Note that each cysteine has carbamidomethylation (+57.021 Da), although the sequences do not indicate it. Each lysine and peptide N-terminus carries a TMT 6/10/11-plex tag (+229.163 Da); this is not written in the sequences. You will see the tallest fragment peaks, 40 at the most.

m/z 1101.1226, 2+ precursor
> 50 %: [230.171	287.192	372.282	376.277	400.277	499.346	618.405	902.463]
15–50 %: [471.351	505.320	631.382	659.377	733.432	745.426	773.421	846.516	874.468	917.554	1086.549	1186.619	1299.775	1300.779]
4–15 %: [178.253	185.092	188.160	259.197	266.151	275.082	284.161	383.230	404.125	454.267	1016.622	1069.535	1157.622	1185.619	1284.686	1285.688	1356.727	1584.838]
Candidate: GIVCNEPSVVAIDIEK (prob. 0.99)
PTMs: only the fixed ones | Elemental formula: C91[13C]8H167N21[15N]2O30S | Calculated mass: 2200.2179 Da | Bonds covered: 14 of 15 | From protein: Cell shape-determining protein MreB (mreB, B8FVF4) | Taxon: Desulfitobacterium hafniense | Neutral mass: 2200.231 Da
Fragment matches:
230.17 → tag ion
400.28 → b(2)
902.46 → b(6)
372.28 → a(2)
287.19 → b(1)
618.41 → y(3)
376.28 → y(1)
499.35 → b(3)
874.47 → a(6)
773.42 → b(5)
659.38 → b(4)
1300.78 → y(10) iso1
505.32 → y(2)
733.43 → y(4)
917.55 → y(6)
1299.78 → y(10)
1186.62 → b(9) iso1
1086.55 → b(8)
631.38 → a(4)
471.35 → a(3)
745.43 → a(5)
846.52 → y(5)
1285.69 → b(10) iso1
1185.62 → b(9)
1016.62 → y(7)
266.15 → PSV-H2O internal
284.16 → PSV internal
1284.69 → b(10)
404.13 → CNE internal
1157.62 → a(9)
259.20 → a(1)
454.27 → PSVVA internal
383.23 → PSVV internal
275.08 → CN internal
185.09 → PS internal

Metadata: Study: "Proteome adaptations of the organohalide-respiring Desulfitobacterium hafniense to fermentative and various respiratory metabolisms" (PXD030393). In terms of species, the sample is from Desulfitobacterium hafniense DCB-2. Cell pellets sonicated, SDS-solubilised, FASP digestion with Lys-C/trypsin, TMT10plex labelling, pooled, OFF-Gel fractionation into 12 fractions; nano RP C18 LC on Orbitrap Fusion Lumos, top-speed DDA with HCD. The sample: strain: DCB-2; material: cells; extract: OFF-Gel peptide fraction; fraction: 01. Digested with trypsin. Mass spectrometer: Orbitrap Fusion Lumos. Fragmentation method: HCD.